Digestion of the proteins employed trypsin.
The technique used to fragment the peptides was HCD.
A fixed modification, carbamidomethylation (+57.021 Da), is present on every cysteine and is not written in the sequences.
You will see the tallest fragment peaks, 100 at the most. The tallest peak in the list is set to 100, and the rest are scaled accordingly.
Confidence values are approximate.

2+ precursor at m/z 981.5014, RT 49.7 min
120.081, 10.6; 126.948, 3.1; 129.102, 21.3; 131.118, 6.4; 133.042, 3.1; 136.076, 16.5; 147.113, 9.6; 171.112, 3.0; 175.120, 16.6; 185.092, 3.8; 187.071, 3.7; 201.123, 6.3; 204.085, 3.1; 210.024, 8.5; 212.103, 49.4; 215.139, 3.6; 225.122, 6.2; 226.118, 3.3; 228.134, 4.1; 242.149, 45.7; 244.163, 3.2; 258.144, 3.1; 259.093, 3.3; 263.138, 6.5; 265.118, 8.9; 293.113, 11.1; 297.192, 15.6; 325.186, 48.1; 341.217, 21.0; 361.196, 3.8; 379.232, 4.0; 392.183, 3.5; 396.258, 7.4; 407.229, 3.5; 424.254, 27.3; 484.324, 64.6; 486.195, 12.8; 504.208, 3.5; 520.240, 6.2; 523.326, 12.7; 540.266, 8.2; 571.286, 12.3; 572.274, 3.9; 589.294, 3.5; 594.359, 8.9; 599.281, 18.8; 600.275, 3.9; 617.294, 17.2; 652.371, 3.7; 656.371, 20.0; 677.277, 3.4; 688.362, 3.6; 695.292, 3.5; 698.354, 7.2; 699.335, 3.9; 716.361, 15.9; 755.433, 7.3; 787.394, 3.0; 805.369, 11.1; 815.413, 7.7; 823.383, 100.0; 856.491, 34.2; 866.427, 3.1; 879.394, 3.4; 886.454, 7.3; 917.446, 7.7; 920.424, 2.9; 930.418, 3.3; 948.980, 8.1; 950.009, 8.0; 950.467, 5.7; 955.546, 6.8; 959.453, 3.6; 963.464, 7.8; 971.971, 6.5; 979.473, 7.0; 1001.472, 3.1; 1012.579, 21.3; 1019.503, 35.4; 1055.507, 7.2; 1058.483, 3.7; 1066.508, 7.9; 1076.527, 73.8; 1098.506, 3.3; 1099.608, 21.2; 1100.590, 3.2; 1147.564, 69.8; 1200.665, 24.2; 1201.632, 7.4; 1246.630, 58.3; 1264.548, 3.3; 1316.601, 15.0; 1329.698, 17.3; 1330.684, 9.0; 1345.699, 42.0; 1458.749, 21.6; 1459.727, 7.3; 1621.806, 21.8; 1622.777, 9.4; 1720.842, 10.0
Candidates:
1. EYPNIVVAGPVPGETYEK [secure, 99%]
PTMs: none
Error: +5.1 ppm
Share of listed intensity explained: 48%
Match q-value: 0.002
Residues whose order the peaks leave open: E1-Y2, P3-N4, P10-V11, P12-E14, T15-E17
Fragment annotation: 129.102 = y1-H2O, 136.076 = imm Y, 147.113 = y1, 226.118 = int(AGP), 228.134 = int(VAG), 258.144 = y2-H2O, 265.118 = a2, 293.113 = b2, 325.186 = int(PNI), 424.254 = int(PNIV), 486.195 = b4-H2O, 504.208 = b4, 523.326 = int(PNIVV), 540.266 = y4, 589.294 = a5, 594.359 = int(PNIVVA), 599.281 = b5-H2O, 617.294 = b5, 677.277 = int(PGETYE), 688.362 = a6, 698.354 = b6-H2O, 699.335 = b6-NH3, 716.361 = b6, 805.369 = y7-H2O, 823.383 = y7, 1019.503 = y9, 1076.527 = y10, 1147.564 = y11, 1246.630 = y12, 1345.699 = y13